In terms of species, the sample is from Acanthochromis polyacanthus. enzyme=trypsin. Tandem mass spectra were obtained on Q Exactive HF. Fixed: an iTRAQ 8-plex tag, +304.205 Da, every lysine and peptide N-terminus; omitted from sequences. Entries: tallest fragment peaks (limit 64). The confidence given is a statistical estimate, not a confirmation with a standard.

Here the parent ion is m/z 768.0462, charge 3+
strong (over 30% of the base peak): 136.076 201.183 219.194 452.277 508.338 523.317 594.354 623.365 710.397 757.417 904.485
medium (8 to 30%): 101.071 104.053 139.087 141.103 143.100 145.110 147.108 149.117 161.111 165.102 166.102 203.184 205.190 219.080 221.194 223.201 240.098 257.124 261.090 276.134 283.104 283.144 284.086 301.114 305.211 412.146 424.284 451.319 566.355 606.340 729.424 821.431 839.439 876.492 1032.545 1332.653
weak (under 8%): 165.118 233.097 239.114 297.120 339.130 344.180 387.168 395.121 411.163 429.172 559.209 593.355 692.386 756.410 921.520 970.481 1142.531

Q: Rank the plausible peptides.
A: FAAYFQQGDMESN(deam)GK (99%)

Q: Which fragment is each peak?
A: {"b4": 757.417, "b3": 594.354, "y2": 508.338, "y4": 710.397, "b2": 523.317, "immonium Y": 136.076, "b1": 452.277, "y3": 623.365, "b5": 904.485, "y1": 451.319, "b6": 1032.545, "immonium M": 104.053, "int(FQ)": 276.134, "tag ion": 305.211, "immonium Q": 101.071, "a4": 729.424, "y5": 839.439, "int(QGD)": 301.114, "int(ME)": 261.090, "y3-17": 606.340, "int(QQ)": 257.124, "y5-18": 821.431, "a5": 876.492, "b9": 1332.653, "a3": 566.355, "a1": 424.284, "y8": 1142.531, "y4-18": 692.386, "int(QQGD)": 429.172, "y6": 970.481, "int(ME-28)": 233.097}

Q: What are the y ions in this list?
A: y1, y2, y3, y4, y5, y6 and y8.

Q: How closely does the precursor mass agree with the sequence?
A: Theoretical m/z 768.0472; mass error -1.3 ppm.

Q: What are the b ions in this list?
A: b1, b2, b3, b4, b5, b6 and b9.